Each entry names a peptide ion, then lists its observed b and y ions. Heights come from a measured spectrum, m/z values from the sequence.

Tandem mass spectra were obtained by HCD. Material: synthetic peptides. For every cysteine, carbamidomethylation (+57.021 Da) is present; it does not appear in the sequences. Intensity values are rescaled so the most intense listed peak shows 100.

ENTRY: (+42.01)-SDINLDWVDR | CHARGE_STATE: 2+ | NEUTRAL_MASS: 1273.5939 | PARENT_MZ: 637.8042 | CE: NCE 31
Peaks
175.119  25% [y1]
245.077  4% [b2]
290.146  16% [y2]
358.161  32% [b3]
389.214  16% [y3]
472.204  10% [b4]
575.294  50% [y4]
585.288  8% [b5]
690.321  61% [y5]
700.315  2% [b6]
803.405  39% [y6]
886.394  2% [b7]
917.448  100% [y7]
1030.532  6% [y8]
1145.559  1% [y9]

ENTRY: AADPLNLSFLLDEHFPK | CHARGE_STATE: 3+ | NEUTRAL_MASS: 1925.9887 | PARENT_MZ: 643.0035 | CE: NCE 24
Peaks
143.081  36% [b2]
244.166  7% [y2]
258.108  31% [b3]
391.234  4% [y3]
443.227  2% [y7 2+]
528.293  2% [y4]
582.288  1% [b6]
616.819  5% [y10 2+]
657.336  3% [y5]
673.361  5% [y11 2+]
730.383  15% [y12 2+]
772.362  7% [y6]
786.925  10% [y13 2+]
835.451  100% [y14 2+]
885.446  6% [y7]
892.965  73% [y15 2+]
928.483  10% [y16 2+]
929.473  6% [b9]
998.531  4% [y8]
1145.599  4% [y9]
1232.631  8% [y10]
1345.715  2% [y11]

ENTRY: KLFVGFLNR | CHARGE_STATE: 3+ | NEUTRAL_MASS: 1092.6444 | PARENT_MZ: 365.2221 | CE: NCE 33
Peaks
175.119  36% [y1]
201.627  3% [y3 2+]
242.186  5% [b2]
289.162  64% [y2]
389.255  29% [b3]
402.246  100% [y3]
403.252  18% [b7 2+]
488.323  3% [b4]
545.345  16% [b5]
549.314  20% [y4]
606.336  28% [y5]
692.413  5% [b6]